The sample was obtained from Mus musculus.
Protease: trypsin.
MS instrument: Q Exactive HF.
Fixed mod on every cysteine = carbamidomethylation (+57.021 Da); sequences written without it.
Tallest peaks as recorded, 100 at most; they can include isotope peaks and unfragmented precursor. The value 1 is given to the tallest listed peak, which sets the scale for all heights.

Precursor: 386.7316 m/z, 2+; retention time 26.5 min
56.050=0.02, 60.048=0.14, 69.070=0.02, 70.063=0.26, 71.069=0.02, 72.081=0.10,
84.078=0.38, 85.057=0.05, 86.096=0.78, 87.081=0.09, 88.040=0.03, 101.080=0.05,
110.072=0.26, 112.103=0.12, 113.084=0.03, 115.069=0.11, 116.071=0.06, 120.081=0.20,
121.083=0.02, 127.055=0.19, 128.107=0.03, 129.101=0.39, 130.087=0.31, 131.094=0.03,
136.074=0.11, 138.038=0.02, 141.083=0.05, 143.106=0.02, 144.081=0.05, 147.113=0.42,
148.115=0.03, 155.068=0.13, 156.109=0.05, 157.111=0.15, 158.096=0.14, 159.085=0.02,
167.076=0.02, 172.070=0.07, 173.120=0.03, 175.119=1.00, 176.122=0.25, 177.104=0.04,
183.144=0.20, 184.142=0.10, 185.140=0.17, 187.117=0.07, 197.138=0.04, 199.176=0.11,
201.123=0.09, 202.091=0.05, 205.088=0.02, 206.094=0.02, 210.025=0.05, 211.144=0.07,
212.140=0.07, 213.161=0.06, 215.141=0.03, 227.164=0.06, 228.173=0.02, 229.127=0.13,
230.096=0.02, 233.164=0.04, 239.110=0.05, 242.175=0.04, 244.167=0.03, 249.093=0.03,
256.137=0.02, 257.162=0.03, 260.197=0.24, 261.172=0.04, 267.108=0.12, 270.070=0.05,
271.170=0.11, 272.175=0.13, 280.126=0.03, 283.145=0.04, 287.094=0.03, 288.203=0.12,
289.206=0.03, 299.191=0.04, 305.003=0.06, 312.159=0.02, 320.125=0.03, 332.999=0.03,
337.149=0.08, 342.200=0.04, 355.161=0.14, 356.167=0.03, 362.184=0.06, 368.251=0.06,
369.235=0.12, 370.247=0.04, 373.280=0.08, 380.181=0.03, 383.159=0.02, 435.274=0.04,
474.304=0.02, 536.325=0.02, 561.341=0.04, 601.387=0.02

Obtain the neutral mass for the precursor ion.
771.449 Da [(m/z − 1.00728) × 2].

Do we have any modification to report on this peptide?
No, there is none to report.

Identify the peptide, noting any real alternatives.
GNDLLLK, 95%

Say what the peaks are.
imm. L/I at 86.096, imm. D at 88.040, y1-H2O at 129.101, y1-NH3 at 130.087, y1 at 147.113, y1 iso1 at 148.115, b2 at 172.070, y2 at 260.197, b3-NH3 at 270.070, b3 at 287.094, DLL internal at 342.200, y3 at 373.280, b4-NH3 at 383.159, y5 at 601.387

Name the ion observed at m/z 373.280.
m/z 373.280 is due to y3, that is, the last 3 residues (LLK), charge 1+.